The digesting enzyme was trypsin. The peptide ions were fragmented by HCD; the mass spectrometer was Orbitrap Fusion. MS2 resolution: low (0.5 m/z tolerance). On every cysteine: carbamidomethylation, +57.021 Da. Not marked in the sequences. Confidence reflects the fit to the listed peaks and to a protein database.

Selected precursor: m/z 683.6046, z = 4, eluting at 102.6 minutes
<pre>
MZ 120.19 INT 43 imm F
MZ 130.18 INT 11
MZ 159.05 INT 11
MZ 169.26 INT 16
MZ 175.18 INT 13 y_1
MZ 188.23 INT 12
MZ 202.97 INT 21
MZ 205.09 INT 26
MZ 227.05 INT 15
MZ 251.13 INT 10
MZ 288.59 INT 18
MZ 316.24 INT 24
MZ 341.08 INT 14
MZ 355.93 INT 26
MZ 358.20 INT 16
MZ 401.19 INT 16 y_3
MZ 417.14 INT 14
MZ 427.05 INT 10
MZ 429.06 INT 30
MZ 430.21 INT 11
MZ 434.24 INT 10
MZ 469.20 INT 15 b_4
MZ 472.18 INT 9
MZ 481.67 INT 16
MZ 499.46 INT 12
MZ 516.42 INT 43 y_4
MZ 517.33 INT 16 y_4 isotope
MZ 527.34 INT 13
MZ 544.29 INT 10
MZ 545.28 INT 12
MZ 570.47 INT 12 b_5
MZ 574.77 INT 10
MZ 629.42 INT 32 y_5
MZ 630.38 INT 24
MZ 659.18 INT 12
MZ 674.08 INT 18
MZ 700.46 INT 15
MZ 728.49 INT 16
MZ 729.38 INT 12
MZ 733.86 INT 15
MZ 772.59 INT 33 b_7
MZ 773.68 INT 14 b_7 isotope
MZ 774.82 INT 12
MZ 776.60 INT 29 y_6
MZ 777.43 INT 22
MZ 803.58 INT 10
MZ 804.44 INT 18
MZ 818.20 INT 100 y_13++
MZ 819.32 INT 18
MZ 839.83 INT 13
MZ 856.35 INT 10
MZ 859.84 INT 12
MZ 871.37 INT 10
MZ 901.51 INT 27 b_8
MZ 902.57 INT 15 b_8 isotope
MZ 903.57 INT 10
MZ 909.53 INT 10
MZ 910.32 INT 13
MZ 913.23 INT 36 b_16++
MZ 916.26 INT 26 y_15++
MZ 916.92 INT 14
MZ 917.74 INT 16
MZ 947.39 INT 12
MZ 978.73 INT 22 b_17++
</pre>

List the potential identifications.
AFHLTSDEPVPRPTFEMFLDLLR
Chance of being right: 99%

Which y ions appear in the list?
y1, y3, y4, y5, y6, y13 and y15.

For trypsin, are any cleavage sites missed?
No missed cleavages.

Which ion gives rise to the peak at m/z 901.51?
m/z 901.51 represents b_8, namely the first 8 residues (AFHLTSDE), charge 1+.